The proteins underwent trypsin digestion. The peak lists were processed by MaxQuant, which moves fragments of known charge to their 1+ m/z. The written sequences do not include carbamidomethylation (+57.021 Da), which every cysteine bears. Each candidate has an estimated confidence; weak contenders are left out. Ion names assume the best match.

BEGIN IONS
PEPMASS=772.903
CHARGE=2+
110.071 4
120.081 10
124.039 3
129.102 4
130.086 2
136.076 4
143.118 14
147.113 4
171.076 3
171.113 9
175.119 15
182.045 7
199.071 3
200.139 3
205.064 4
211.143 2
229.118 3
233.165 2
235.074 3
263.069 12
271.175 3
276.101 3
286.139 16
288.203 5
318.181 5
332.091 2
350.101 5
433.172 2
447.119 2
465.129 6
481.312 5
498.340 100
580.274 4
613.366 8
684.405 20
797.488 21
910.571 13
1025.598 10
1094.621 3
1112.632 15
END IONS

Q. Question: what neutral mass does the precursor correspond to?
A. 1543.791 Da, calculated as (m/z − 1.00728) × 2.

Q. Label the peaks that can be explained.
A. 143.118 (a2) | 171.113 (b2) | 175.119 (y1) | 211.143 (internal PI) | 229.118 (internal LD) | 235.074 (internal M[Oxidation]S) | 263.069 (internal DM[Oxidation]) | 271.175 (y2-NH3) | 286.139 (b3) | 288.203 (y2) | 332.091 (internal DM[Oxidation]S-H2O) | 350.101 (internal DM[Oxidation]S) | 433.172 (b4) | 465.129 (internal DM[Oxidation]SD) | 481.312 (y4-NH3) | 498.340 (y4) | 613.366 (y5) | 684.405 (y6) | 797.488 (y7) | 910.571 (y8) | 1025.598 (y9) | 1094.621 (y10-H2O) | 1112.632 (y10)

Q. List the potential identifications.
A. GLDM[Oxidation]SDLLADPILR - 0.99

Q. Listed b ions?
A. b2, b3 and b4.